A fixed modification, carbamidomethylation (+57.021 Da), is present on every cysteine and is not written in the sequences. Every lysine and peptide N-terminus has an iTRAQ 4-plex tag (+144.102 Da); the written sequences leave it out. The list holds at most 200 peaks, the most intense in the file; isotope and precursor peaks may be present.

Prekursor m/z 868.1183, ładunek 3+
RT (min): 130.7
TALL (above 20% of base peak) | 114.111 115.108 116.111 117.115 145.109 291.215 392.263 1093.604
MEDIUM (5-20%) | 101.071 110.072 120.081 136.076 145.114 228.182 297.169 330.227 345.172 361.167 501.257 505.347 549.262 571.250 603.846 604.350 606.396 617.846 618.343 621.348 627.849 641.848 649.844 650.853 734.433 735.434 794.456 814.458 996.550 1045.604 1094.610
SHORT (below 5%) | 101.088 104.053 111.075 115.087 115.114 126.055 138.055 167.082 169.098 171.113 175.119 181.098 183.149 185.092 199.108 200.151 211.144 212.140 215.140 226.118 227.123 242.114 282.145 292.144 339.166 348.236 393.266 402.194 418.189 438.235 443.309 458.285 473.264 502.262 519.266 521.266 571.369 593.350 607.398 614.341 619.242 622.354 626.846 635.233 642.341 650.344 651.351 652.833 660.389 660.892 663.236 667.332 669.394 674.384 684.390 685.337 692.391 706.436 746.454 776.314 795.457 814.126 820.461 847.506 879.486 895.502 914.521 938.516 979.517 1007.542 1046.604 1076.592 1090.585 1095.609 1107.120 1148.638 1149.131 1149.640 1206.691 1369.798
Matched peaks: 291.215 y1+ +K; 392.263 y2+ +T; 505.347 y3+ +I; 606.396 y4+ +T; 794.456 y6+ +GM; 895.502 y7+ +T; 996.550 y8+ +T; 1093.604 y9+ +P; 1206.691 y10+ +L; 603.846 y10++; 292.144 b1+ +M(ox); 663.236 b4+ +S(ph)GF; 776.314 b5+ +I; 979.517 y8-NH3+; 1107.120 y18-H3PO4++; 361.167 b2-H3PO4+; 418.189 b3-H3PO4+; 649.844 b9-H3PO4++; 443.309 internal-GKL; 458.285 internal-QGK; 571.369 internal-QGKL; 621.348 internal-YQGK; 101.071 immonium Q; 104.053 immonium M; 120.081 immonium F; 136.076 immonium Y; 145.109 intact tag; 114.111 reporter ion; 115.108 reporter ion; 115.114 reporter ion; 116.111 reporter ion; 117.115 reporter ion; 393.266 y2+ 13C; 604.350 y10++ 13C; 607.398 y4+ 13C; 622.354 internal-YQGK 13C; 650.344 b9-H3PO4++ 13C; 795.457 y6+ 13C; 1094.610 y9+ 13C; 1095.609 y9+ 13C2
Top hit: M(ox)S(ph)GFIYQGKLPTTGMTITK [confident]
Modifications: oxidation on M1 and phosphorylation on S2; Formula: C105[13C]9H189N25[15N]3O34PS2; Calculated monoisotopic mass: 2601.3313 Da; Matched intensity: 68%; Backbone bonds with an ion: 12 of 18; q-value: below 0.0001; Protein's organism: Mus musculus; Measured neutral mass: 2601.333 Da

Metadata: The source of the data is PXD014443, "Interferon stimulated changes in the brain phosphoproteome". This sample is of Mus musculus origin. Sample conditions: material: primary astrocytes; extract: singly phosphorylated peptides; fraction: 2. enzyme=trypsin. Recorded on Q Exactive.